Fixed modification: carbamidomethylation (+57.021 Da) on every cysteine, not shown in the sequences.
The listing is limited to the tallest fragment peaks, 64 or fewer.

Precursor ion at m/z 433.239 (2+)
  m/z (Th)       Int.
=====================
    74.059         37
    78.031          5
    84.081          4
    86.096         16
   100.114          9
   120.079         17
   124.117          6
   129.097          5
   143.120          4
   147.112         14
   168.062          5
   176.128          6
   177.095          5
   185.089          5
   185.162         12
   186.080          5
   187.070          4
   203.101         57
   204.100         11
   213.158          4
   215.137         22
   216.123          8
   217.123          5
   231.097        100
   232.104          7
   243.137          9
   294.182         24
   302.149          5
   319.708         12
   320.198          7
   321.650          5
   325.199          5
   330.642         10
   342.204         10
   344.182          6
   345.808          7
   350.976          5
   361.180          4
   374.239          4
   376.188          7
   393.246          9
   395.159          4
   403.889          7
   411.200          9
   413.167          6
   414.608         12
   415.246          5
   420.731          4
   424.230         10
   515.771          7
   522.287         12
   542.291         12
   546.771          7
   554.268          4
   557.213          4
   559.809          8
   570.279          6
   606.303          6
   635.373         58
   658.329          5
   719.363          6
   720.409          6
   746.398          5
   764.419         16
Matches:
- TEIEVFK | 0.99
PTMs: none
Molecular formula: C40H64N8O13
Calculated monoisotopic mass: 864.4593 Da
Intensity explained: 57%
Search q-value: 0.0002
Order not shown by the fragments: none
Ions assigned: {"a_1": 74.059, "immonium K-NH3": 84.081, "immonium L/I": 86.096, "immonium F": 120.079, "y_1": 147.112, "a_2": 203.101, "b_2": 231.097, "y_2": 294.182, "int IEV": 342.204, "b_3": 344.182, "int EVF": 376.188, "y_3": 393.246, "precursor-H2O(2+)": 424.230, "y_4": 522.287, "y_5": 635.373, "b_6": 719.363, "y_6-H2O": 746.398, "y_6": 764.419}

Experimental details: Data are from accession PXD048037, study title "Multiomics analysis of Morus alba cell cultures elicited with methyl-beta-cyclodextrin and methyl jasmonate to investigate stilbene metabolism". The sample is from Morus alba. Sample details: material: suspension culture cells; extract: total protein, phenol extraction, tryptic digest; time: 72 h. The peptides come from proteins digested with trypsin. Spectra were acquired by CID fragmentation; the instrument was 6550 iFunnel Q-TOF LC/MS.